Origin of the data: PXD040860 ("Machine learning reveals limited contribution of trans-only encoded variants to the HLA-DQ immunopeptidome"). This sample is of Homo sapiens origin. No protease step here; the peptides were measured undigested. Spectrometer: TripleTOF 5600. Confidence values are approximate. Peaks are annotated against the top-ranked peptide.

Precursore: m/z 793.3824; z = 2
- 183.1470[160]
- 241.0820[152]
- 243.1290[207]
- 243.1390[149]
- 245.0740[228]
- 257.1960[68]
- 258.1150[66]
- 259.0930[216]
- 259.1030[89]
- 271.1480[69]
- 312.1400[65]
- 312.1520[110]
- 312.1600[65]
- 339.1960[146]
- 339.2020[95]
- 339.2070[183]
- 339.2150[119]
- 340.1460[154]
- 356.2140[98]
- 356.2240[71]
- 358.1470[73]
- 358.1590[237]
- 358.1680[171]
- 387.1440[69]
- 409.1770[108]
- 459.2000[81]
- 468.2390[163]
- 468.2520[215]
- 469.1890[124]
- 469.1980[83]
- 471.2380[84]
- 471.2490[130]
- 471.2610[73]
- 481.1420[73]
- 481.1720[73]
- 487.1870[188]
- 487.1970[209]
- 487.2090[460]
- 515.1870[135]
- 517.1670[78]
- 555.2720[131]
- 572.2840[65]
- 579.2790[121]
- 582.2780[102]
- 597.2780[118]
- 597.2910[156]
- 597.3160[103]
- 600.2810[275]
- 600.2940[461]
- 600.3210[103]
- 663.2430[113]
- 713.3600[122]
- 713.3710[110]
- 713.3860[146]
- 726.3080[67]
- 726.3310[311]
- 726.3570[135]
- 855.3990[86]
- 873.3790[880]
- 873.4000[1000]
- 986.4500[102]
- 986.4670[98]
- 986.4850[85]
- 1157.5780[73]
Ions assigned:
| m/z | ion |
|---|---|
| 663.2430 | y5 |
| 873.3790 | y7 +PI |
| 986.4670 | y8 +I |
| 245.0740 | b2 +ED |
| 358.1590 | b3 +I |
| 487.2090 | b4 +E |
| 600.2940 | b5 +I |
| 713.3710 | b6 +I |
| 259.0930 | y2-H2O |
| 517.1670 | y4-H2O |
| 340.1460 | b3-H2O |
| 469.1890 | b4-H2O |
| 582.2780 | b5-H2O |
| 459.2000 | a4 |
| 572.2840 | a5 |
| 339.2020 | PIQ internal |
| 356.2140 | IEI internal |
| 387.1440 | QEE internal |
| 468.2390 | PIQE internal |
| 471.2380 | DIEI internal |
| 597.2910 | PIQEE internal |
| 726.3310 | PIQEEE internal |
Interpretation: EDIEIIPIQEEEE [almost certain, 99%]
Mods: none
Chemical formula: C68H108N14O29
Calculated monoisotopic mass: 1584.7407 Da
Intensity explained: 43%
Backbone bonds with an ion: 6 of 12
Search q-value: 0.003
Species: Homo sapiens
Measured neutral mass: 1584.750 Da